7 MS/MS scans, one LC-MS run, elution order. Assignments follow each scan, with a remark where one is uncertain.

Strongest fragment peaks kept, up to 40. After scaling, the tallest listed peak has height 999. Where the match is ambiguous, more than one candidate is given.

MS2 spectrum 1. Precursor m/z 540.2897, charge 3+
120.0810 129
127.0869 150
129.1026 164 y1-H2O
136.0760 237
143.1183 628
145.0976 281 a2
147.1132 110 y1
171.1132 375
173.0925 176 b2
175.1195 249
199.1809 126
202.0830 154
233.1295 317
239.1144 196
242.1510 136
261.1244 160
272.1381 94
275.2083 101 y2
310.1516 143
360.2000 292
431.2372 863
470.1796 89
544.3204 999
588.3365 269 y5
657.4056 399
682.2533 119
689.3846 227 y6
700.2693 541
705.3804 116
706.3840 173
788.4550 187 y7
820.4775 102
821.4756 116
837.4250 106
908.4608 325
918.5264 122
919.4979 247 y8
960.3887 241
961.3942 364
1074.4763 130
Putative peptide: ATSNLNVMVTPTDKK
Probability: 0.99
Mods: none | Elemental formula: C68H119N19O24S | Calculated monoisotopic mass: 1617.8396 Da | Matched intensity: 18% | Protein match: Oxygen-evolving enhancer protein 2-1, chloroplastic (PSBP1, Q42029) | Location: 132-146 | Measured neutral mass: 1617.847 Da | Cleavage: one end was not made by the enzyme | Residues the ladder does not order: A1-T2, S3-V7, P11-D13

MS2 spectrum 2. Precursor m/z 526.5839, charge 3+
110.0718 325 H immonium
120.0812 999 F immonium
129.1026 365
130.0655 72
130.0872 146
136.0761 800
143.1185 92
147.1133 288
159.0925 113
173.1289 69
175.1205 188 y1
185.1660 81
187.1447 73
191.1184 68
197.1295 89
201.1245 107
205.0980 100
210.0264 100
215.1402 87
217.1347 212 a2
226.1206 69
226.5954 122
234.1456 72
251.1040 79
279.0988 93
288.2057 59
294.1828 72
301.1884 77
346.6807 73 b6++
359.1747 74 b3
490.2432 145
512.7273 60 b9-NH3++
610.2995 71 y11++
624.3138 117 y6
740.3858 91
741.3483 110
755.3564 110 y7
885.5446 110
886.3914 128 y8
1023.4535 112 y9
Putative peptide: PFNPVHMMSFSGAR
Probability: 0.85
Mods: none | Elemental formula: C70H104N20O18S2 | Calculated monoisotopic mass: 1576.7279 Da | Matched intensity: 40% | Protein match: DNA-directed RNA polymerase subunit beta'' (rpoC2, P56764) | Location: 124-137 | Measured neutral mass: 1576.730 Da | Cleavage: one end was not made by the enzyme | Residues the ladder does not order: P1-N3, P4-V5, S9-A13

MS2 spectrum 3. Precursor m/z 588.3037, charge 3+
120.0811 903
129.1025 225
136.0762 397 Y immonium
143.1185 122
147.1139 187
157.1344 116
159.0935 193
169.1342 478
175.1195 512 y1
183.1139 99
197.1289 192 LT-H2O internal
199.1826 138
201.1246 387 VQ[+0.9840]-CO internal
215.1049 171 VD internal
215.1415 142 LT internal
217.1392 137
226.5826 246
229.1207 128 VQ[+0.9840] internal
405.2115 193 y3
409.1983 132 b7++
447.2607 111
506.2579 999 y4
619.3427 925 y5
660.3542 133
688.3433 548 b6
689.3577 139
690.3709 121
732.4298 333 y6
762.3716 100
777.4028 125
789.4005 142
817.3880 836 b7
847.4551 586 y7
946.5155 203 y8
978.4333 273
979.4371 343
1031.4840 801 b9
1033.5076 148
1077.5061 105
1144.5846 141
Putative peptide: DRYPGVQ[+0.9840]VDILTTER
Probability: 0.99
Mods: deamidation on Q7 | Elemental formula: C76H123N21O27 | Calculated monoisotopic mass: 1761.8897 Da | Matched intensity: 61% | Measured neutral mass: 1761.889 Da | Residues the ladder does not order: D1-V6, T13-E14

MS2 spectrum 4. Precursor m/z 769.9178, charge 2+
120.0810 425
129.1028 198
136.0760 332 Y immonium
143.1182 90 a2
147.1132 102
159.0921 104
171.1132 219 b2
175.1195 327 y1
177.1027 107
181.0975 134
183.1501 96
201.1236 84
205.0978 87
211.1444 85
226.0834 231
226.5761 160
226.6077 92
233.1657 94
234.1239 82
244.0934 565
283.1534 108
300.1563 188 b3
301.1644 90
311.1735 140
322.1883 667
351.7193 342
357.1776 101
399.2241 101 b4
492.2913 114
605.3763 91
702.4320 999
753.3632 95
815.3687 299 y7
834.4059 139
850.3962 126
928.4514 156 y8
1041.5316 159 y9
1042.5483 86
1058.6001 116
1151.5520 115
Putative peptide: VAEVVLLGGAEYYR
Probability: 0.99
Mods: none | Elemental formula: C71H111N17O21 | Calculated monoisotopic mass: 1537.8140 Da | Matched intensity: 24% | Measured neutral mass: 1537.821 Da | Cleavage: one end was not made by the enzyme | Residues the ladder does not order: V1-A2, G8-Y13

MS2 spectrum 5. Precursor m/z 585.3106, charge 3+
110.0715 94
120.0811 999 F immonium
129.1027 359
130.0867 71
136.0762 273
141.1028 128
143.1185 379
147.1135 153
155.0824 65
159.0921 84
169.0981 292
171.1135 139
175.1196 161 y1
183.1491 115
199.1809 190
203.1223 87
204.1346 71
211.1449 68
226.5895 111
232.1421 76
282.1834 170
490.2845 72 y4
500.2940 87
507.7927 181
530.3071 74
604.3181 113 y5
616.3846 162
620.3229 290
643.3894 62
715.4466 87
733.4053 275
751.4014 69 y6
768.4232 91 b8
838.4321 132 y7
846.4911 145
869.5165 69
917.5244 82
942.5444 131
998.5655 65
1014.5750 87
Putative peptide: ASGLKPDVFSFNAMIR via the M+1 peak
Probability: 0.90
Mods: none | Elemental formula: C79H125N21O22S | Calculated monoisotopic mass: 1751.9029 Da | Matched intensity: 26% | Measured neutral mass: 1752.910 Da (M+1 peak) | Residues the ladder does not order: A1-V8, A13-I15

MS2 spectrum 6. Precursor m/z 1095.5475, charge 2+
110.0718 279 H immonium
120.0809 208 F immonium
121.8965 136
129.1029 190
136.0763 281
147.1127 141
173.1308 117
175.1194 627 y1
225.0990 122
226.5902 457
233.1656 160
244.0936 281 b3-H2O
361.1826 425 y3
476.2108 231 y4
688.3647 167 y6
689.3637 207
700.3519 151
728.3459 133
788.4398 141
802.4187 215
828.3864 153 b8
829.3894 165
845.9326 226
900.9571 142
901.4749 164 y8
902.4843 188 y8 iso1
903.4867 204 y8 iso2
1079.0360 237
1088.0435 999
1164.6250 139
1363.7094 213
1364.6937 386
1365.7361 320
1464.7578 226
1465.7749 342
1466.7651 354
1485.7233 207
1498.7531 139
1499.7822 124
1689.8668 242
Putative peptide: SSSLQSHTSNFLNVLVDAN[+0.9840]R
Probability: 0.90
Mods: deamidation on N19 | Elemental formula: C92H148N28O34 | Calculated monoisotopic mass: 2189.0713 Da | Matched intensity: 30% | Protein match: ATP synthase subunit delta, chloroplastic (ATPD, Q9SSS9) | Location: 112-131 | Measured neutral mass: 2189.080 Da | Residues the ladder does not order: S1-T8, S9-L12, N13-V14, L15-V16, A18-N19

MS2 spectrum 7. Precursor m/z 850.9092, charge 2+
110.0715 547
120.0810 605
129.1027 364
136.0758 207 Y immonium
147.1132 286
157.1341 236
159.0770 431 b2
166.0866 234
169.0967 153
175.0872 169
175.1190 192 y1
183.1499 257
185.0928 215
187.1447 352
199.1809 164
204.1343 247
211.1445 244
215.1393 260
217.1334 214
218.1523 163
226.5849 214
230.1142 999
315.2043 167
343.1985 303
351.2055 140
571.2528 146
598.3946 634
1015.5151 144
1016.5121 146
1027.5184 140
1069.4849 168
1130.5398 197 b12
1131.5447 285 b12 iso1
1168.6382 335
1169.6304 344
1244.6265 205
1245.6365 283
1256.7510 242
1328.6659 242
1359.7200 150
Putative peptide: ASGGIDSDRTLGYMTR via the M+1 peak
Probability: 0.50
Measured neutral mass: 1699.804 Da (M+1 peak)

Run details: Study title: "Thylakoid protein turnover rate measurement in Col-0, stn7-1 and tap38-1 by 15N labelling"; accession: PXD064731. Taxon: Arabidopsis thaliana. Sample details: strain: Col-0; genotype: wild type; treatment: 15N metabolic labelling. Digestion of the proteins employed trypsin. Fragmentation was carried out by HCD, with Orbitrap Exploris 240 as the instrument.